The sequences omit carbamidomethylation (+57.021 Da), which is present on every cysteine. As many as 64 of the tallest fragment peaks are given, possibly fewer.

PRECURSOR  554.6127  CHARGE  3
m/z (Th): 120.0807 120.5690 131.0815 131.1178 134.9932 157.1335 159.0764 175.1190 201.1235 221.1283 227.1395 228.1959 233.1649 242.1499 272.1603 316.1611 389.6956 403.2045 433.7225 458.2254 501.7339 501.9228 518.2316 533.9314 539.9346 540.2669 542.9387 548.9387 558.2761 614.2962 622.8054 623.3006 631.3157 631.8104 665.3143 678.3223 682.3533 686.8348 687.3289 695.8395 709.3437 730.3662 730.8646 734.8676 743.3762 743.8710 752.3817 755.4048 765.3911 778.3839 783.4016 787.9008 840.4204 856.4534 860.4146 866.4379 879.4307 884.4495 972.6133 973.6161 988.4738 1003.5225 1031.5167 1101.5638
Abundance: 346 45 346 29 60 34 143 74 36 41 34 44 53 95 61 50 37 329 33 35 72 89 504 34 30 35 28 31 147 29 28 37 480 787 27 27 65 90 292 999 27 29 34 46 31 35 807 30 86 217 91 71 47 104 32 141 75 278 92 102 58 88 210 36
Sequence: none found

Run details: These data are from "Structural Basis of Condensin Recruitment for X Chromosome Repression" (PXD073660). Sample from Caenorhabditis elegans. Sample conditions: treatment: BS3 cross-linking; dose: 0.5 mM BS3; extract: in-gel trypsin digest of cross-linked bands. Proteins were digested with trypsin. The measurements were made on Orbitrap Ascend.